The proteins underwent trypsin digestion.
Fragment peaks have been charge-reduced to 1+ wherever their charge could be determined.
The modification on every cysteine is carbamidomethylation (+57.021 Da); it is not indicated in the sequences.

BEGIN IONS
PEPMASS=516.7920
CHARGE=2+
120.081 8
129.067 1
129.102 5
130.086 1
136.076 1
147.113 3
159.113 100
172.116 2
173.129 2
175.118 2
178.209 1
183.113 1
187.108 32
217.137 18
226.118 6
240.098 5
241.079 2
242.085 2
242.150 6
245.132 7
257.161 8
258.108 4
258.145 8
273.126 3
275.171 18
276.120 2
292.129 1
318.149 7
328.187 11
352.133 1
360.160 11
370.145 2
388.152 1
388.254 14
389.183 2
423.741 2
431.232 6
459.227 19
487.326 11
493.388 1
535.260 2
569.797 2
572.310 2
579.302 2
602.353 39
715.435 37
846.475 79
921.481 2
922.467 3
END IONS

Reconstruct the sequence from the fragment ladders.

In neutral form, the 2+ precursor at m/z 516.7920 has a mass of 1031.569 Da.

For the y series, read from the C-terminus and start from water plus a proton (19.018):
y1 147.113: +128.095 = K
y2 275.171: +128.058 = Q
y3 388.254: +113.083 = L/I
y4 487.326: +99.072 = V
y5 602.353: +115.027 = D
y6 715.435: +113.082 = L/I
y7 846.475: +131.040 = M
Delta mass, final y ion to intact peptide (MH+): 186.10 = perhaps S + V (order unknown)

b fragments, read from the N-terminus, starting with one proton (1.007):
b2 187.108: +186.101 = perhaps S + V (order unknown)
b3 318.149: +131.041 = M
b4 431.232: +113.083 = L/I

Sequence with mass gaps: (186.101 Da)MLDVLQK. Mass does not tell L from I, so L stands for either.

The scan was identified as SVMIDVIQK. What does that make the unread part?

The gap of 186.101 is SV, calculated 186.100.
Whole peptide: calculated 1031.569 Da, measured 1031.569.

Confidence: 99%
What each peak is:
* 147.113 = y1
* 275.171 = y2
* 388.254 = y3
* 487.326 = y4
* 602.353 = y5
* 715.435 = y6
* 846.475 = y7
* 423.741 = y7 2+
* 187.108 = b2
* 318.149 = b3
* 431.232 = b4
* 129.102 = y1-H2O
* 130.086 = y1-NH3
* 257.161 = y2-H2O
* 258.145 = y2-NH3
* 159.113 = a2
* 217.137 = internal-MI-CO
* 242.150 = internal-IQ
* 245.132 = internal-MI
* 328.187 = internal-IDV
* 360.160 = internal-MID
* 459.227 = internal-VMID